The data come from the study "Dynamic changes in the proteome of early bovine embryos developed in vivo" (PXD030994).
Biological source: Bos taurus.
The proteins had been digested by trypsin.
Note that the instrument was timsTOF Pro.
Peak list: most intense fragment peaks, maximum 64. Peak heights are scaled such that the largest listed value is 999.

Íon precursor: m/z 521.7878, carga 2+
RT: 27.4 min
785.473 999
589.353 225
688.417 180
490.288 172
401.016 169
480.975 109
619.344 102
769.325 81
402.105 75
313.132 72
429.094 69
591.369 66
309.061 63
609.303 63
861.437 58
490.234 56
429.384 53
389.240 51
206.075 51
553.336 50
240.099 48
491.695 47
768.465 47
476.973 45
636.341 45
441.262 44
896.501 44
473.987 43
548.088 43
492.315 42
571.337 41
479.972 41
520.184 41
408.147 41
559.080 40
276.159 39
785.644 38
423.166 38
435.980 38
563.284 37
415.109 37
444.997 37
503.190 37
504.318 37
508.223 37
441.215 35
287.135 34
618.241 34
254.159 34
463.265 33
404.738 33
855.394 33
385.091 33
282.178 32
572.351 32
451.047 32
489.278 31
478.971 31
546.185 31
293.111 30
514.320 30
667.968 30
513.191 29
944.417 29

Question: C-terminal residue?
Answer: The residue is lysine (K).

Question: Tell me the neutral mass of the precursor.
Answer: Evaluating 2 × (m/z − 1.00728) gives 1041.561 Da.

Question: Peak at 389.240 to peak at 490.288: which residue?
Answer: Gap 101.048: threonine (T), residue mass 101.048.

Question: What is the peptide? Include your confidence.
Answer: EQPVVTLEK
Estimated probability: 99%

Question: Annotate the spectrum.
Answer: 276.159: y2, 389.240: y3, 490.288: y4, 589.353: y5, 688.417: y6, 785.473: y7, 571.337: y5-H2O, 768.465: y7-NH3, 896.501: y8-NH3, 240.099: b2-H2O, 636.341: b6-H2O

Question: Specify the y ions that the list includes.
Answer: y2, y3, y4, y5, y6 and y7.

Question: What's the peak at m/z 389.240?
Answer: m/z 389.240 is y3: the last 3 residues (LEK), charge 1+.

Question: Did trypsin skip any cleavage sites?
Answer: The peptide contains none.

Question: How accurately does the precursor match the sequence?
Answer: Error -9.2 ppm vs. calculated m/z 521.7926.